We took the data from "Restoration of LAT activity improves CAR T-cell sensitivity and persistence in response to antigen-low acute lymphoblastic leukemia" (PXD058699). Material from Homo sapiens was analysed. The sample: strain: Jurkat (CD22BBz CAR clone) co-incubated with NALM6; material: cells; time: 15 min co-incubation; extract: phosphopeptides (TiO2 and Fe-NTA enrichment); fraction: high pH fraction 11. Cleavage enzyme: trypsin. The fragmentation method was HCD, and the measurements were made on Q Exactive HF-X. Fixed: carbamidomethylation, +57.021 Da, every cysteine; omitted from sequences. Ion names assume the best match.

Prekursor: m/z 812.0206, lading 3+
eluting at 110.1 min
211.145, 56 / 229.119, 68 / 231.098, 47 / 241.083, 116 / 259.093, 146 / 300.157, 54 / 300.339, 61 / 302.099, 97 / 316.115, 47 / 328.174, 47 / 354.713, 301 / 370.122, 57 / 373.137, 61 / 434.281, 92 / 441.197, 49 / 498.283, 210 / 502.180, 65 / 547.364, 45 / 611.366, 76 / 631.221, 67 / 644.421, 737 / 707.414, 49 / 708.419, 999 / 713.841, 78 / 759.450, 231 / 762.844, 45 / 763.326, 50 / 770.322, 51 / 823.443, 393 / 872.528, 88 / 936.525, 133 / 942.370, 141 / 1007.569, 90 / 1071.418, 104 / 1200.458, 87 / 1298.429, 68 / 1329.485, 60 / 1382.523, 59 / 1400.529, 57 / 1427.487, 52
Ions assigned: 211.145 (PL internal), 229.119 (LD internal), 231.098 (EE-CO internal), 241.083 (EE-H2O internal), 259.093 (EE internal), 300.157 (ALD internal), 302.099 (b3), 316.115 (EDA internal), 328.174 (y2), 354.713 (y6^2+), 373.137 (b4), 434.281 (y4-CH4SO), 498.283 (y4), 502.180 (b5), 547.364 (y5-CH4SO), 611.366 (y5), 631.221 (b6), 644.421 (y6-CH4SO), 708.419 (y6), 759.450 (y7-CH4SO), 823.443 (y7), 872.528 (y8-CH4SO), 936.525 (y8), 942.370 (b9-H3PO4), 1007.569 (y9), 1071.418 (b10-H3PO4), 1200.458 (b11-H3PO4), 1298.429 (b11), 1400.529 (b13-H3PO4), 1427.487 (b12)
Candidate: GEDAEES[+79.9663]LEEEEALDPLGIM[+15.9949]R[+6.0201]
How sure: 99%
Mods: phosphorylation on S7, oxidation on M20 and a heavy SILAC label on R21
Monoisotopic mass: 2433.0238 Da
Precursor error: +6.6 ppm
Taxon: Homo sapiens